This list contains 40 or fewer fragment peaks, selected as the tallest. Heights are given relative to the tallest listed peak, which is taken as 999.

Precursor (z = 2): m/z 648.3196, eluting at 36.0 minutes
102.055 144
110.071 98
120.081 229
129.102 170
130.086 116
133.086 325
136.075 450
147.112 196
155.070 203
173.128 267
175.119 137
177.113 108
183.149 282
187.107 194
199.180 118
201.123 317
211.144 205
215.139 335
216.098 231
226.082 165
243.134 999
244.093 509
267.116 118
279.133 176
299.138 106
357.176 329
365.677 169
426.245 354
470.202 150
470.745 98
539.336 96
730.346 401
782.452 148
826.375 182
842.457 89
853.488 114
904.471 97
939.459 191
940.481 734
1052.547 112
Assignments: 147.11 = y1 +K | 470.20 = y3 +C(+57.02)Y | 826.38 = y6 +NEI | 939.46 = y7 +L | 1052.55 = y8 +L | 244.09 = b2 +NE | 357.18 = b3 +L | 129.10 = y1-H2O | 130.09 = y1-NH3 | 226.08 = b2-H2O | 216.10 = a2 | 102.06 = imm E | 136.08 = imm Y
Candidate: NELLNEIC(+57.02)YK
Confidence: 99%
Modifications: carbamidomethylation on C8
Calculated monoisotopic mass: 1294.6227 Da
Error: +1.5 ppm
Intensity explained: 31%
Cleavages seen: 5 of 9
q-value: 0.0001
Neutral mass: 1294.625 Da

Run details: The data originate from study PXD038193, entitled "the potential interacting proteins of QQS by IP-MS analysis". Organism: Arabidopsis thaliana. Sample conditions: material: anthers; time: flower stage 12-15; genotype: QQS overexpression (35S:QQS-GFP); extract: anti-GFP immunoprecipitation. Digestion protease: trypsin. Mass spectrometer LTQ, fragmentation HCD.